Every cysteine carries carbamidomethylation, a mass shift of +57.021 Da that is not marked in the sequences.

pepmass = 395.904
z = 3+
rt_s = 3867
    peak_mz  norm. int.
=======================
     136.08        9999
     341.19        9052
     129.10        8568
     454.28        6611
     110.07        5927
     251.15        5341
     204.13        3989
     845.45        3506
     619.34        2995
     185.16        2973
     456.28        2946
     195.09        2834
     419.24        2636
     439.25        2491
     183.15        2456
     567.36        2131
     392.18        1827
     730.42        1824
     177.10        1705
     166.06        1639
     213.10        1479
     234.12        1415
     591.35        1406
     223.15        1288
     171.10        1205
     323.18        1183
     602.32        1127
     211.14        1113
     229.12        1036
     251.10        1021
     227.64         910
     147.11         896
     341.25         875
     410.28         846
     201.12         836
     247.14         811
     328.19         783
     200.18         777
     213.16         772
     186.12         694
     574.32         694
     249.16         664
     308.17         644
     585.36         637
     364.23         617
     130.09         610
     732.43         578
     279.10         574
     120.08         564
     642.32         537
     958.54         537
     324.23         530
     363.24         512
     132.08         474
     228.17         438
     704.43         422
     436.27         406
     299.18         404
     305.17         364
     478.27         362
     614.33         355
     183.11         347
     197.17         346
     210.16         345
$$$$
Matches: {"KVIDYILHGK": "almost certain"}
Monoisotopic mass: 1184.6917 Da
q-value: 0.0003
Neutral mass: 1184.690 Da
Order not shown by the fragments: K1-V2
Fragment matches: 110.07 = immonium H, 129.10 = y1-H2O, 130.09 = y1-NH3, 136.08 = immonium Y, 147.11 = y1, 171.10 = y3^2, 185.16 = internal-VI-CO, 186.12 = y2-H2O, 195.09 = internal-HG, 200.18 = a2, 201.12 = internal-ID-CO, 204.13 = y2, 210.16 = b2-H2O, 211.14 = b2-NH3, 213.16 = internal-VI, 223.15 = internal-LH-CO, 227.64 = y4^2, 228.17 = b2, 229.12 = internal-ID, 251.10 = internal-DY-CO, 251.15 = internal-LH, 279.10 = internal-DY, 308.17 = internal-LHG, 323.18 = y3-H2O, 324.23 = b3-NH3, 328.19 = internal-VID, 341.19 = y3, 341.25 = b3, 364.23 = internal-ILH, 392.18 = internal-IDY, 436.27 = y4-H2O, 439.25 = b4-NH3, 454.28 = y4, 456.28 = b4, 567.36 = y5, 591.35 = a5, 602.32 = b5-NH3, 619.34 = b5, 704.43 = a6, 730.42 = y6, 732.43 = b6, 845.45 = y7, 958.54 = y8

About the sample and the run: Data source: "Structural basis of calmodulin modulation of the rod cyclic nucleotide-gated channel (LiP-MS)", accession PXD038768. organism=Bos taurus. Recorded for this sample: material: rod outer segment membranes. Digestion protease: trypsin. Spectra from Orbitrap Exploris 480, fragmentation method HCD.